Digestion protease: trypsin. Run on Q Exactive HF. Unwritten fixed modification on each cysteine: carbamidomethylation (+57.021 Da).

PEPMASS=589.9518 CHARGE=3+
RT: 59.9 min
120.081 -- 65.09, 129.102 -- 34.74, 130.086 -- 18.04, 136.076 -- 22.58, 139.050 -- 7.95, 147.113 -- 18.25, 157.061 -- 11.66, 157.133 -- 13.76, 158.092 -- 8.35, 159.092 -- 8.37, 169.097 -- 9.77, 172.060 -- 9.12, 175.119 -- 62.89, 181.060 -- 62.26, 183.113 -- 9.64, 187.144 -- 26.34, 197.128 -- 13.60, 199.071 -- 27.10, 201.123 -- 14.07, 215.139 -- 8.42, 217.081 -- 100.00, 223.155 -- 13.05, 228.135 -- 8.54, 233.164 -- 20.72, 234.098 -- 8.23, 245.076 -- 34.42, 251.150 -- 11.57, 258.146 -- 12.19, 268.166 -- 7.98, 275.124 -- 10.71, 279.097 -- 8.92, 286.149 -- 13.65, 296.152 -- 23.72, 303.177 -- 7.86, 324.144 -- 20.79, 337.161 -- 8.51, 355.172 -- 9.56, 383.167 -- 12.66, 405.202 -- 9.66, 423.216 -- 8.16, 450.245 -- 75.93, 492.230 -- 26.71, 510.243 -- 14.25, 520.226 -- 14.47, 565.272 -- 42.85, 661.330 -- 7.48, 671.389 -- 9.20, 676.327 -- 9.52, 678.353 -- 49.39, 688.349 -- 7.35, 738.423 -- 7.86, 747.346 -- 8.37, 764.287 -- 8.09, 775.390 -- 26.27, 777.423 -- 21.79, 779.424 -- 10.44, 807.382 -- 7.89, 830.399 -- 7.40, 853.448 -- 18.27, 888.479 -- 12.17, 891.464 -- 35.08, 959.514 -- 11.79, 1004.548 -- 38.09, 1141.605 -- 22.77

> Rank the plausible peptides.
DESGTHHLNVLDFQR (99%)

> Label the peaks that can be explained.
[(120.081, "F immonium"), (158.092, "y1-NH3"), (175.119, "y1"), (217.081, "a2"), (223.155, "HL-CO internal"), (228.135, "LN internal"), (245.076, "b2"), (251.150, "HL internal"), (275.124, "HH internal"), (286.149, "y2-NH3"), (303.177, "y2"), (383.167, "SGTH internal"), (450.245, "y3"), (565.272, "y4"), (661.330, "y5-NH3"), (678.353, "y5"), (764.287, "b7"), (777.423, "y6"), (891.464, "y7"), (1004.548, "y8"), (1141.605, "y9")]

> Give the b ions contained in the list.
b2 and b7.

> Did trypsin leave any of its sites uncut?
None present.

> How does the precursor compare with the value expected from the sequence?
The error is 0.0 ppm, given a calculated m/z of 589.9518.

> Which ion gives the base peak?
m/z: 217.081 | Ion: a2 | Description: the first 2 residues (DE), charge 1+, minus CO